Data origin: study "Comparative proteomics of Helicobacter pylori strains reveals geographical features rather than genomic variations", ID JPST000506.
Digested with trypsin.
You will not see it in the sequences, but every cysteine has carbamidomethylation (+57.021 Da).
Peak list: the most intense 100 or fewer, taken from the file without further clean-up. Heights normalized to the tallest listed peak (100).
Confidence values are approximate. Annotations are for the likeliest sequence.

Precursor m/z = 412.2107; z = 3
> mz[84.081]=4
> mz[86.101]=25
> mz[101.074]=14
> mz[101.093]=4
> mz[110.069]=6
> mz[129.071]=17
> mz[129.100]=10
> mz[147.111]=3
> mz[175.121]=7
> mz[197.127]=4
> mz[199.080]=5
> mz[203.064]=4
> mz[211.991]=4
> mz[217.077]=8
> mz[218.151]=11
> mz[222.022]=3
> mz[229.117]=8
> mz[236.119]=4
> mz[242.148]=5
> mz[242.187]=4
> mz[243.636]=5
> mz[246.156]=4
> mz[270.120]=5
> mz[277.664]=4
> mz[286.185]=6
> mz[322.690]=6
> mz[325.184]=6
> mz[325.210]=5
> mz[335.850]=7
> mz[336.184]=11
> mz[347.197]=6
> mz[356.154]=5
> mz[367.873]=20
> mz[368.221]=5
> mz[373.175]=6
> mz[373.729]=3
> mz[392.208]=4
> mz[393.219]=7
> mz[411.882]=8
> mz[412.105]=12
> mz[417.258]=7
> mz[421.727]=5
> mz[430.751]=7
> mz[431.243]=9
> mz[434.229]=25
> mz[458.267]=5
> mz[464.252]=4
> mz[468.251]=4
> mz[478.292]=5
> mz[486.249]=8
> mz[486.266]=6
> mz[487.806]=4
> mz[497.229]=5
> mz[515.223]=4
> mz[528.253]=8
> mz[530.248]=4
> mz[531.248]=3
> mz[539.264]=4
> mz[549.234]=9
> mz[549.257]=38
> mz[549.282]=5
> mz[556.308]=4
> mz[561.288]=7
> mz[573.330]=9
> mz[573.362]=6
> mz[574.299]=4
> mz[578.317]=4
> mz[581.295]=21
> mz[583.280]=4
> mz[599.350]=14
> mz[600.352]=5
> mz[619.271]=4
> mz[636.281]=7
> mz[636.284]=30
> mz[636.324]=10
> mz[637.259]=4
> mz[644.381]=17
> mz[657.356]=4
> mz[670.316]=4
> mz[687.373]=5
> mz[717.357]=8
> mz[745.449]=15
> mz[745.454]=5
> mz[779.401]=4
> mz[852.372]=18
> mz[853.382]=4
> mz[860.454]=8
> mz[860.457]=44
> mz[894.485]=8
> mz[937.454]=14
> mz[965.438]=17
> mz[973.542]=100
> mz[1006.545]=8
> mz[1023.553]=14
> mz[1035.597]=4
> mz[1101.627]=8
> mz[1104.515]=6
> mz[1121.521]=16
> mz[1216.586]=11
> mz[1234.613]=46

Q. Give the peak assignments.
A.
- immonium K-NH3, 84.081
- y(1), 147.111
- y(2), 218.151
- b(2), 242.187
- b(4) 2+, 243.636
- y(3), 347.197
- b(7)-H2O 2+, 392.208
- y(4), 434.229
- a(4), 458.267
- b(4)-H2O, 468.251
- b(4), 486.249
- y(9) 2+, 497.229
- y(5), 549.257
- b(5), 599.350
- b(5) isotope, 600.352
- y(6)-NH3, 619.271
- y(6), 636.284
- y(10)-NH3, 1104.515
- y(10), 1121.521

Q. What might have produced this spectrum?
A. IKEDLSDSEAK (prob. 0.99)

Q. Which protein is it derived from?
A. 5'-3' exonuclease (EC574_01145, A0A438ZPR3, Helicobacter pylori), residues 232 to 242; the same sequence is also encoded elsewhere (other genes: 31).